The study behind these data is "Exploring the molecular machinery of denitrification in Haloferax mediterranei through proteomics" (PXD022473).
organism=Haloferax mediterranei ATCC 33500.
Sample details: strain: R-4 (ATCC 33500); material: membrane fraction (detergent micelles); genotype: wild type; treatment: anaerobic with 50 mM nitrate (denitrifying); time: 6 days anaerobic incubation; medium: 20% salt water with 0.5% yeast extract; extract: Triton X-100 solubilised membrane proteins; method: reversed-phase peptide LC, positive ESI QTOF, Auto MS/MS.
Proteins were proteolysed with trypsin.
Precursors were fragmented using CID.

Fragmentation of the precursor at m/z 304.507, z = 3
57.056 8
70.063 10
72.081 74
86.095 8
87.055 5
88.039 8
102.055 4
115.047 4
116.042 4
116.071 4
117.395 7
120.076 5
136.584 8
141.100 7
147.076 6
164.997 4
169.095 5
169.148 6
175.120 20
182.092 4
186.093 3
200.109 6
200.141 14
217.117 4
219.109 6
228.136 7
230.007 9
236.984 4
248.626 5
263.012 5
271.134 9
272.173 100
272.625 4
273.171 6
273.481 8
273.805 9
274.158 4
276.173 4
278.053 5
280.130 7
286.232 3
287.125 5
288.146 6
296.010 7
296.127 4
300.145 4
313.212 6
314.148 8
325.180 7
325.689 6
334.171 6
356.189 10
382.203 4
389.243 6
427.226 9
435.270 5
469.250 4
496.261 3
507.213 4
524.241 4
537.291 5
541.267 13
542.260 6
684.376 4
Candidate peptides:
* NIQANVPR (secure, 98%)
Modifications: none; Molecular formula: C38H66N14O12; Matched intensity: 49%; Backbone bonds with an ion: 6 of 7; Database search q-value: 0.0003; Protein match: NADH dehydrogenase, subunit CD (Ubiquinone) (nuoCD, I3R386); Protein's organism: Haloferax mediterranei; Residues the ladder does not order: N1-I2
Peak assignments:
* 175.120 = y1
* 272.173 = y2
* 684.376 = y6
* 228.136 = b2
* 356.189 = b3
* 427.226 = b4
* 541.267 = b5
* 524.241 = b5-NH3
* 87.055 = a1
* 200.141 = a2
* 70.063 = imm(P)
* 72.081 = imm(V)
* 86.095 = imm(L/I)